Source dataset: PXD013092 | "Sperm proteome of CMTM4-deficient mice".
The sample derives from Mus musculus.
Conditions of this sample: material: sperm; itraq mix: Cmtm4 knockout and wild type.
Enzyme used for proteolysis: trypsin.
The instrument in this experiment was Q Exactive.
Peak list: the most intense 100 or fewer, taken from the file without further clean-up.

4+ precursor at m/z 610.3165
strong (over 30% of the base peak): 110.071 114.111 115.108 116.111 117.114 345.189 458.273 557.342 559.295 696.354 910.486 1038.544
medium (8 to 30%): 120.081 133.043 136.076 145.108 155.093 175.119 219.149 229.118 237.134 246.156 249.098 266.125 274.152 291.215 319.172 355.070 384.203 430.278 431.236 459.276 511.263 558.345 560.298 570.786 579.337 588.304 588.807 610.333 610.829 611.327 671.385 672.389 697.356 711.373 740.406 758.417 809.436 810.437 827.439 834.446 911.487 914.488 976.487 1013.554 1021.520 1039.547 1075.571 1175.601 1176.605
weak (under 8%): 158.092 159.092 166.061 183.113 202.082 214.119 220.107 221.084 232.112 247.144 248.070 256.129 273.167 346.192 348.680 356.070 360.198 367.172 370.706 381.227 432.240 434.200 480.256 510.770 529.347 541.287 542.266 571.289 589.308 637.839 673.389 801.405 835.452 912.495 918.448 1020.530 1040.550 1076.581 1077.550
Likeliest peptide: (+144.10)-EAIVNSC(+57.02)VFVHQTLHQANAR
Confidence: 99%
PTMs: an iTRAQ 4-plex tag on the N-terminus and carbamidomethylation on C7
Calculated mass: 2437.2406 Da
Bonds covered: 19 of 19
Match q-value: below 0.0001
Taxon: Mus musculus
Measured neutral mass: 2437.237 Da
Order not shown by the fragments: none
Peak annotations:
110.07,imm. H
114.11,reporter
115.11,reporter
116.11,reporter
117.11,reporter
120.08,imm. F
133.04,imm. C(cam)
145.11,tag ion
158.09,y(1)-NH3
175.12,y(1)
202.08,internal NS
214.12,internal VN
219.15,internal VF-CO
237.13,internal VH
246.16,y(2)
247.14,internal VF
248.07,internal SC(+57.02)
266.13,internal HQ
274.15,b(1)
345.19,b(2)
346.19,b(2) M+1
348.68,y(6)++
360.20,y(3)
367.17,internal HQT
384.20,internal FVH
430.28,a(3)
431.24,y(4)
432.24,y(4) M+1
458.27,b(3)
459.28,b(3) M+1
480.26,internal HQTL
510.77,y(9)-H2O++
511.26,y(9)-NH3++
529.35,a(4)
542.27,y(5)-NH3
557.34,b(4)
558.35,b(4) M+1
559.30,y(5)
560.30,y(5) M+1
588.30,y(10)++
588.81,y(10)++ M+1
589.31,y(10)++ M+2
637.84,y(11)++
671.39,b(5)
672.39,b(5) M+1
673.39,b(5) M+2
696.35,y(6)
697.36,y(6) M+1
711.37,y(12)++
740.41,b(6)-H2O
758.42,b(6)
809.44,y(7)
810.44,y(7) M+1
910.49,y(8)
911.49,y(8) M+1
912.50,y(8) M+2
918.45,b(7)
1020.53,y(9)-H2O
1021.52,y(9)-NH3
1038.54,y(9)
1039.55,y(9) M+1
1040.55,y(9) M+2
1175.60,y(10)
1176.61,y(10) M+1